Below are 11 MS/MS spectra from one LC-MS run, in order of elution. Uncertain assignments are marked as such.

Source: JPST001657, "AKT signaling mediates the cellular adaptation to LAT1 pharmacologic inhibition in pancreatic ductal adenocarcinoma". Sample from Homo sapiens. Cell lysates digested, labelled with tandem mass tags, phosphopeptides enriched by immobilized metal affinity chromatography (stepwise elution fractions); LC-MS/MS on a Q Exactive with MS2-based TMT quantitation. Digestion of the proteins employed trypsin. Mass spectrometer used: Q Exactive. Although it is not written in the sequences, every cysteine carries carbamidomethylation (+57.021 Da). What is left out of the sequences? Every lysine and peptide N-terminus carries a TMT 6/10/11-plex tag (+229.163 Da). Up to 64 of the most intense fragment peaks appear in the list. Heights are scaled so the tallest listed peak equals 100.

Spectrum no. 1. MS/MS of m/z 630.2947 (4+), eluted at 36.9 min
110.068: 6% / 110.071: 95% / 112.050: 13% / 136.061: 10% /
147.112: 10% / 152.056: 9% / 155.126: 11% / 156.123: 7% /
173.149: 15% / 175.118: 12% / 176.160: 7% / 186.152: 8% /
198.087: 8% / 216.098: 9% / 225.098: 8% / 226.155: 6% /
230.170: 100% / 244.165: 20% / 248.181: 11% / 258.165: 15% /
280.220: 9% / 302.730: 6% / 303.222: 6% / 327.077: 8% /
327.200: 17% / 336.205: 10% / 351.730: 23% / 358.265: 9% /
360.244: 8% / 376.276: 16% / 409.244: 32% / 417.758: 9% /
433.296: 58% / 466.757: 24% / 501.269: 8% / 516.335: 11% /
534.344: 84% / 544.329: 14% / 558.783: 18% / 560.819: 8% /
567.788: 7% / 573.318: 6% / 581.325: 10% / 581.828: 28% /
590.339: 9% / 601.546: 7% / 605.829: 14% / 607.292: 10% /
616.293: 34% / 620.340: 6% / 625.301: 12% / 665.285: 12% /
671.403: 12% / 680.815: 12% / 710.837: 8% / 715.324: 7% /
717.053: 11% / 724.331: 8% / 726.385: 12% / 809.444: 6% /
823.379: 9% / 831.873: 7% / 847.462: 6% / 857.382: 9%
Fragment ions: {"376.276": "y1", "433.296": "y2", "534.344": "y3", "671.403": "y4", "336.205": "y4^2", "351.730": "b2^2", "409.244": "b3^2", "466.757": "b4^2", "665.285": "b7^2", "358.265": "y1-18", "516.335": "y3-18", "327.200": "y4-18^2", "501.269": "b5-98^2", "558.783": "b6-98^2", "616.293": "b7-98^2", "680.815": "b8-98^2", "724.331": "b9-98^2", "831.873": "b11-98^2", "198.087": "SQ-18 internal", "216.098": "SQ internal", "225.098": "SH internal", "110.071": "imm. H", "230.170": "cleaved tag"}
Proposed peptide: KDDDS[+79.9663]DDESQSSHTGK, probability 99%

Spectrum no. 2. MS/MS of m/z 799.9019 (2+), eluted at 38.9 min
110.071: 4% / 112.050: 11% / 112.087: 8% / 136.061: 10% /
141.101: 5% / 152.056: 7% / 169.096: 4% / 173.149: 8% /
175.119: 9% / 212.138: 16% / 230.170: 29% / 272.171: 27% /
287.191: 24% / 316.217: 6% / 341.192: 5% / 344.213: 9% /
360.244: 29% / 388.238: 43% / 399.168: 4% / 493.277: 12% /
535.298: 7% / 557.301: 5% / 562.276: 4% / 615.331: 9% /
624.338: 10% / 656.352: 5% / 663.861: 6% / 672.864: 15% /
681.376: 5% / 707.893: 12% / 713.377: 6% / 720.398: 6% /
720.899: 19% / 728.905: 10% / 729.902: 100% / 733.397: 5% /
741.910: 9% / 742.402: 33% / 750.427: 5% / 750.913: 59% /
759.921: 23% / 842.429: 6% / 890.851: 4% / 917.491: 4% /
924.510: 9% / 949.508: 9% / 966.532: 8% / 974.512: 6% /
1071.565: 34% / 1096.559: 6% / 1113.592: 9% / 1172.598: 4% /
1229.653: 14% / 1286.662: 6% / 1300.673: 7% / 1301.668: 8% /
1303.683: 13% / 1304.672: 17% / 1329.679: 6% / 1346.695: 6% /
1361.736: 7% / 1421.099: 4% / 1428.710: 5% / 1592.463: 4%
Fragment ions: {"175.119": "y1", "272.171": "y2", "287.191": "b1", "388.238": "b2", "656.352": "b6", "713.377": "b7", "966.532": "b9", "341.192": "y3-98", "535.298": "y5-98", "1113.592": "y12-98", "557.301": "y12-98^2", "949.508": "b9-17", "1229.653": "b12-98", "615.331": "b12-98^2", "663.861": "b13-98^2", "360.244": "a2", "750.913": "parent-98^2", "112.087": "imm. R-17", "230.170": "cleaved tag"}
Proposed peptide: GTPGGGGPRPPS[+79.9663]PR, probability 99%

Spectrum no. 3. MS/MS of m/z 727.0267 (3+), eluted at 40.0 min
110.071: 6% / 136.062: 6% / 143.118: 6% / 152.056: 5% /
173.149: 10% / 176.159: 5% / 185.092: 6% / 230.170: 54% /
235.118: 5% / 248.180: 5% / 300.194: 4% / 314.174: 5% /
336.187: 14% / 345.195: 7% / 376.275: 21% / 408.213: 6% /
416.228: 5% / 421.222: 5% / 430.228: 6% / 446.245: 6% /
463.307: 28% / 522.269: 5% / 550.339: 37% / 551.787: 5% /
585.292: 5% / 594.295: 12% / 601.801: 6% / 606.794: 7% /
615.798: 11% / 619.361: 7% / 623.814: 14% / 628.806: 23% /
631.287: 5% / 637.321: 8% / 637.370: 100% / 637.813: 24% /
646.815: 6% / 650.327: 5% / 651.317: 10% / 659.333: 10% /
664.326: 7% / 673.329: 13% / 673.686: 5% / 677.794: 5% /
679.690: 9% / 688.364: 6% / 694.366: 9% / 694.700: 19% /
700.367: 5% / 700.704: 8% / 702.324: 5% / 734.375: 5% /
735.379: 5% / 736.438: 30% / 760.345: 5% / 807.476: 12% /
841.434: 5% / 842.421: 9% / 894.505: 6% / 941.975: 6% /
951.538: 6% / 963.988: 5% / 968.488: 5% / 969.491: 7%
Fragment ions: {"376.275": "y1", "463.307": "y2", "550.339": "y3", "637.370": "y4", "736.438": "y5", "807.476": "y6", "894.505": "y7", "841.434": "y15^2", "619.361": "y4-18", "336.187": "b4-98^2", "430.228": "b6-98^2", "522.269": "b8-98^2", "594.295": "b10-98^2", "637.813": "b11-98^2", "677.794": "b11-18^2", "673.329": "b12-98^2", "694.366": "parent-98^3", "185.092": "SP internal", "230.170": "cleaved tag", "694.700": "parent-98^3 isotope"}
Proposed peptide: T[+79.9663]SRDTSPSSGSAVSSSK, probability 40%; TSRDTS[+79.9663]PSSGSAVSSSK, probability 30%; TS[+79.9663]RDTSPSSGSAVSSSK, probability 25%

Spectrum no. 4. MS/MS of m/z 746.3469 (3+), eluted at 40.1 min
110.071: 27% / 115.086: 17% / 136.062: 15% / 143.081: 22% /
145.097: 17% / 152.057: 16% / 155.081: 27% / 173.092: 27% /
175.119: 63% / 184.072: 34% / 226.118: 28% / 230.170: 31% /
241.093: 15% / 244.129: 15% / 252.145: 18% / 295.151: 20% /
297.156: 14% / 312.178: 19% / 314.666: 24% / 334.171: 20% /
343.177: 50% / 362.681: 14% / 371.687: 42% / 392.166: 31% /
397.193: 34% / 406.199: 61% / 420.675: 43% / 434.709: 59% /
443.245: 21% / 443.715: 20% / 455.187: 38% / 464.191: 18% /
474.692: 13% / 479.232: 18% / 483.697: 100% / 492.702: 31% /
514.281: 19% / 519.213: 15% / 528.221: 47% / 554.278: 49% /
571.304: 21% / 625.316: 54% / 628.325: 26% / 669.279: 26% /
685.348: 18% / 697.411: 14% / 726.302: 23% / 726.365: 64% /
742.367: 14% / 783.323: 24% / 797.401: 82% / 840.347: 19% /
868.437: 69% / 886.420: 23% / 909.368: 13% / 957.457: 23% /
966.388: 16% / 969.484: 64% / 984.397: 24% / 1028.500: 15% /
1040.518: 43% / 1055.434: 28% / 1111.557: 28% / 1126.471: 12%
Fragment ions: {"175.119": "y1", "312.178": "y2", "554.278": "y5", "625.316": "y6", "726.365": "y7", "797.401": "y8", "868.437": "y9", "969.484": "y10", "1040.518": "y11", "1111.557": "y12", "669.279": "b5", "726.302": "b6", "783.323": "b7", "840.347": "b8", "984.397": "b10", "1055.434": "b11", "1126.471": "b12", "295.151": "y2-17", "443.245": "b3-98", "514.281": "b4-98", "571.304": "b5-98", "628.325": "b6-98", "685.348": "b7-98", "742.367": "b8-98", "909.368": "b9-18", "886.420": "b10-98", "966.388": "b10-18", "957.457": "b11-98", "1028.500": "b12-98", "115.086": "AA-28 internal", "143.081": "AA internal", "145.097": "AT-28 internal", "155.081": "AT-18 internal", "173.092": "AT internal", "226.118": "AAT-18 internal", "244.129": "AAT internal", "110.071": "imm. H", "230.170": "cleaved tag"}
Proposed peptide: GS[+79.9663]SAGGGGSGAAAATAATAGGQHR, probability 50%; GSS[+79.9663]AGGGGSGAAAATAATAGGQHR, probability 50%

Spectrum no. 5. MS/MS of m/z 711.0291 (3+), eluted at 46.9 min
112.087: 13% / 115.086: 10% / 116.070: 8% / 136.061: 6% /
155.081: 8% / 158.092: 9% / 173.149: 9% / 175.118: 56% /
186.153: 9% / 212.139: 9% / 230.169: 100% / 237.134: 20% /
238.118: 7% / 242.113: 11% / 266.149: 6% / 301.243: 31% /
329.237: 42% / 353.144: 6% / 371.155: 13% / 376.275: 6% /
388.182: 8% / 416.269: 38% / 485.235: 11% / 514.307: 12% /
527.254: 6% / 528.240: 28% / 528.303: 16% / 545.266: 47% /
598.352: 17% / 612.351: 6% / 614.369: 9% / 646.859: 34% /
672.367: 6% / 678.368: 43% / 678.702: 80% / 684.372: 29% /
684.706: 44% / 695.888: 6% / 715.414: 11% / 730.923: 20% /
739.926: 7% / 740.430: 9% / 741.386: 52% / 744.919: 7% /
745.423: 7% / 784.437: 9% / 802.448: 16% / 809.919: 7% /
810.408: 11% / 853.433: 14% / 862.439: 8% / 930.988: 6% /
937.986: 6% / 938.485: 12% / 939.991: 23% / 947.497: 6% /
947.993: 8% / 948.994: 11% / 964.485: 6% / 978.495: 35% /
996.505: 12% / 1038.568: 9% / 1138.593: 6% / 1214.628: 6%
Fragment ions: {"175.118": "y1", "545.266": "y5", "741.386": "y7", "329.237": "b1", "416.269": "b2", "614.369": "b4", "715.414": "b5", "802.448": "b6", "528.303": "b8^2", "612.351": "b10^2", "158.092": "y1-17", "527.254": "y5-18", "528.240": "y5-17", "810.408": "y8-98", "978.495": "y10-98", "784.437": "b6-18", "1038.568": "b8-17", "646.859": "b11-98^2", "744.919": "b13-98^2", "862.439": "b15-17^2", "301.243": "a1", "678.368": "parent-98^3", "155.081": "PG internal", "242.113": "PGS internal", "371.155": "PGSE internal", "112.087": "imm. R-17", "230.169": "cleaved tag", "678.702": "parent-98^3 isotope", "745.423": "b13-98^2 isotope"}
Proposed peptide: VSPTTSPRPAS[+79.9663]PVPGSER, probability 99%

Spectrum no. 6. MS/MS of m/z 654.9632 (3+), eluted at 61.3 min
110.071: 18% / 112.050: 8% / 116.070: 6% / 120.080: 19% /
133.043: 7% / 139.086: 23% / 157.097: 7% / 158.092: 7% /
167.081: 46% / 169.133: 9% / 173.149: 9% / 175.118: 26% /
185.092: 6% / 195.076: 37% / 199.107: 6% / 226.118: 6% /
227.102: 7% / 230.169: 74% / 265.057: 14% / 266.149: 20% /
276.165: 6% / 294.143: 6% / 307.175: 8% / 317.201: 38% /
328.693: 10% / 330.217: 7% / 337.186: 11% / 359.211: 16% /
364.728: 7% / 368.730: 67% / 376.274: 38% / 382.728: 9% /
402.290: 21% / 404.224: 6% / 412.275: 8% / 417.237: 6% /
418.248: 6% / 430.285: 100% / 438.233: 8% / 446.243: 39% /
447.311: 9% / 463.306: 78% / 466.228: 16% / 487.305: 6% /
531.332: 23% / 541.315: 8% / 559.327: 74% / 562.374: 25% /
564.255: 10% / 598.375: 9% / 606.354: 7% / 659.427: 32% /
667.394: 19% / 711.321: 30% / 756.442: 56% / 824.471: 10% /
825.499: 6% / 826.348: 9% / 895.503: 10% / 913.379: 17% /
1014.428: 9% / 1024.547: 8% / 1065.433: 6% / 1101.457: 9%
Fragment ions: {"175.118": "y1", "276.165": "y2", "404.224": "y3", "564.255": "y4", "711.321": "y5", "826.348": "y6", "913.379": "y7", "1014.428": "y8", "1101.457": "y9", "317.201": "b1", "430.285": "b2", "598.375": "b4", "158.092": "y1-17", "412.275": "b2-18", "667.394": "b5-98", "402.290": "a2", "120.080": "imm. F", "133.043": "imm. C(cam)", "230.169": "cleaved tag"}
Proposed peptide: SLPAS[+79.9663]PSTSDFCQTR, probability 99%

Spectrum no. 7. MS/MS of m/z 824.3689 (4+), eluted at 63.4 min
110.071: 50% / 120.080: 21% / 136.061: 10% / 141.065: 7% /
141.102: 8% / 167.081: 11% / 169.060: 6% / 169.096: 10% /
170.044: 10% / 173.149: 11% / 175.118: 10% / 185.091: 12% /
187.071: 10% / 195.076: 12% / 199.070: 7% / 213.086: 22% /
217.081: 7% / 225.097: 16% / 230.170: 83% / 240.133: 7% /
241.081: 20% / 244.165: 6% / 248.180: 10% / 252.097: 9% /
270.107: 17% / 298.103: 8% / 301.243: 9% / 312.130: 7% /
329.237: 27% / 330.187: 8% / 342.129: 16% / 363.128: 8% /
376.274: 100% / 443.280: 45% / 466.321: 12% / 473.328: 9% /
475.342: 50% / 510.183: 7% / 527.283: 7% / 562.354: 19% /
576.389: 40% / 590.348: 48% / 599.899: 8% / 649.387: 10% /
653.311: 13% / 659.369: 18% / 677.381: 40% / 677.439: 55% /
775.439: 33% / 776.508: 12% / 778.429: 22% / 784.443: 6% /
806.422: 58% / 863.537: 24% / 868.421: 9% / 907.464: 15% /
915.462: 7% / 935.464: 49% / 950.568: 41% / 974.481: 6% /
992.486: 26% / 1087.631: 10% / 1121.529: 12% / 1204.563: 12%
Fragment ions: {"376.274": "y1", "475.342": "y2", "576.389": "y3", "677.439": "y4", "776.508": "y5", "863.537": "y6", "950.568": "y7", "1087.631": "y8", "329.237": "b1", "443.280": "b2", "590.348": "b3", "677.381": "b4", "806.422": "b5", "935.464": "b6", "992.486": "b7", "1121.529": "b8", "659.369": "b4-18", "974.481": "b7-18", "1204.563": "b9-98", "301.243": "a1", "562.354": "a3", "649.387": "a4", "778.429": "a5", "907.464": "a6", "169.060": "EG-18 internal", "187.071": "EG internal", "199.070": "SE-18 internal", "217.081": "SE internal", "225.097": "SH internal", "312.130": "SSH internal", "110.071": "imm. H", "120.080": "imm. F", "230.170": "cleaved tag"}
Proposed peptide: VNFSEEGET[+79.9663]EEDDQDSSHSSVTTVK, probability 50%; VNFSEEGETEEDDQDS[+79.9663]SHSSVTTVK, probability 30%; VNFSEEGETEEDDQDSS[+79.9663]HSSVTTVK, probability 20%

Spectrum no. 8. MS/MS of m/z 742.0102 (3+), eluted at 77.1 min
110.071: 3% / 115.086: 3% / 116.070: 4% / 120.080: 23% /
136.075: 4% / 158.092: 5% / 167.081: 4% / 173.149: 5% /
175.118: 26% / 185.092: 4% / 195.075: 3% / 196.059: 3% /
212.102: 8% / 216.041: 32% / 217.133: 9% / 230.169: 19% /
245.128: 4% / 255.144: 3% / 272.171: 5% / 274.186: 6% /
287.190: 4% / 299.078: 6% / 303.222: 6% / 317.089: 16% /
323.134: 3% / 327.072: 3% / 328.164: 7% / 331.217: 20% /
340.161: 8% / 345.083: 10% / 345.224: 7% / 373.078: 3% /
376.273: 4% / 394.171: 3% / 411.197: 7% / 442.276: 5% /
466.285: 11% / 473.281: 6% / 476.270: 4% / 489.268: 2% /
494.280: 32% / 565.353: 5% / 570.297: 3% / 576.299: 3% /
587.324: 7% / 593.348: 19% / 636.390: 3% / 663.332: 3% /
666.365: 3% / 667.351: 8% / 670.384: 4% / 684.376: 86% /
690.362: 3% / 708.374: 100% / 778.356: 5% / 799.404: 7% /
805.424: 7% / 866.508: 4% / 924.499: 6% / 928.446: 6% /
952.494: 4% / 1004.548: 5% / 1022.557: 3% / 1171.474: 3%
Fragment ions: {"175.118": "y1", "274.186": "y2", "345.224": "y3", "473.281": "y4", "587.324": "y5", "684.376": "y6", "799.404": "y7", "928.446": "y8", "1171.474": "y9", "331.217": "b1", "494.280": "b2", "593.348": "b3", "708.374": "b4", "805.424": "b5", "952.494": "b6", "158.092": "y1-17", "570.297": "y5-17", "667.351": "y6-17", "476.270": "b2-18", "690.362": "b4-18", "303.222": "a1", "466.285": "a2", "565.353": "a3", "924.499": "a6", "212.102": "PN internal", "217.133": "PF-28 internal", "245.128": "PF internal", "317.089": "TY[+79.9663]-28 internal", "327.072": "TY[+79.9663]-18 internal", "340.161": "PNQ internal", "345.083": "TY[+79.9663] internal", "373.078": "Y[+79.9663]E internal", "411.197": "PNQA internal", "120.080": "imm. F", "136.075": "imm. Y", "216.041": "imm. Y(ph)", "230.169": "cleaved tag"}
Proposed peptide: TYVDPFTY[+79.9663]EDPNQAVR, probability 90%; TYVDPFT[+79.9663]YEDPNQAVR, probability 10%

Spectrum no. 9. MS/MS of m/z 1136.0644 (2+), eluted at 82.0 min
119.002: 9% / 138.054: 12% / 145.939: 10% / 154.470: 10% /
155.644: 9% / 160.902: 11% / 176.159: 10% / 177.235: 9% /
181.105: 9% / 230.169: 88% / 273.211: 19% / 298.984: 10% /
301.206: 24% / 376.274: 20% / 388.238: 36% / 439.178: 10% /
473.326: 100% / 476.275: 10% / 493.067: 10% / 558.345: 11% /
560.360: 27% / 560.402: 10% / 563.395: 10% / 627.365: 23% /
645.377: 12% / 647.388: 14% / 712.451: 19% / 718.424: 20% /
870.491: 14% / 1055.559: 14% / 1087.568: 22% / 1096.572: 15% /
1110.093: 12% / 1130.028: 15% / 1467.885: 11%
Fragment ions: {"376.274": "y1", "473.326": "y2", "560.360": "y3", "647.388": "y4", "718.424": "y5", "301.206": "b1", "388.238": "b2", "558.345": "b4", "627.365": "b5-98", "1055.559": "b9-98", "273.211": "a1", "230.169": "cleaved tag"}
Proposed peptide: ASLGS[+79.9663]LEGEAEAEASSPK, probability 99%

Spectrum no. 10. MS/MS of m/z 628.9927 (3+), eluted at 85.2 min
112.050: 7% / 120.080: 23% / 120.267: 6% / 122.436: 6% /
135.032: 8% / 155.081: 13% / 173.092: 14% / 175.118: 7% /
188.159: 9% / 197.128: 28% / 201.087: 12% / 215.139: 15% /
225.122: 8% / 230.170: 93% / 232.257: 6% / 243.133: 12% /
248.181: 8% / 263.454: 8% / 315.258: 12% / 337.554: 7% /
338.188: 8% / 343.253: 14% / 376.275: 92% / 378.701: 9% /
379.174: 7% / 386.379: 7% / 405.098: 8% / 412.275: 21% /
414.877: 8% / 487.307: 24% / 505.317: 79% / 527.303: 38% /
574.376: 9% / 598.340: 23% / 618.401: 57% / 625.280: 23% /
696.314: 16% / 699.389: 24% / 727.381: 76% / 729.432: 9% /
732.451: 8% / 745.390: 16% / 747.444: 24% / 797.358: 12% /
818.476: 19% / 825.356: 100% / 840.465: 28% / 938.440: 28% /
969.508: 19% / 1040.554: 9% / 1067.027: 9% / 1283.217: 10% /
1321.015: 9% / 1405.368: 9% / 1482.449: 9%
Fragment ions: {"376.275": "y1", "505.317": "y2", "618.401": "y3", "747.444": "y4", "818.476": "y5", "343.253": "b1", "625.280": "b3", "696.314": "b4", "825.356": "b5", "938.440": "b6", "487.307": "y2-18", "729.432": "y4-18", "412.275": "b2-98", "527.303": "b3-98", "598.340": "b4-98", "727.381": "b5-98", "840.465": "b6-98", "969.508": "b7-98", "315.258": "a1", "797.358": "a5", "173.092": "AE-28 internal", "201.087": "AE internal", "215.139": "EL-28 internal", "225.122": "EL-18 internal", "243.133": "EL internal", "230.170": "cleaved tag"}
Proposed peptide: IS[+79.9663]DAELEAELEK, probability 99%

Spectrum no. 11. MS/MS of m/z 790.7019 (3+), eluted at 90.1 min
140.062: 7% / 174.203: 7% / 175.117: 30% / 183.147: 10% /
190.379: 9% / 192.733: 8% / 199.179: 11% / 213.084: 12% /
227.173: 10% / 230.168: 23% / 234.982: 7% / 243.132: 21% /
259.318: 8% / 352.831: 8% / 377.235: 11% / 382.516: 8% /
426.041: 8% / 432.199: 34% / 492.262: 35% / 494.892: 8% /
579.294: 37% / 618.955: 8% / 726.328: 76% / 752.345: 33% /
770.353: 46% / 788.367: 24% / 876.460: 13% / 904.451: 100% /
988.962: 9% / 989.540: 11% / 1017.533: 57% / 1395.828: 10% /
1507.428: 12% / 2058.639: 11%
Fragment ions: {"175.117": "y1", "432.199": "y3", "377.235": "b1", "492.262": "b2", "579.294": "b3", "904.451": "b6", "1017.533": "b7", "770.353": "y7-98", "876.460": "a6", "989.540": "a7", "199.179": "LL-28 internal", "213.084": "PD internal", "227.173": "LL internal", "243.132": "LE internal", "230.168": "cleaved tag"}
Proposed peptide: FDSPDLLLEAGDPATS[+79.9663]PCR, probability 75%; FDSPDLLLEAGDPAT[+79.9663]SPCR, probability 15%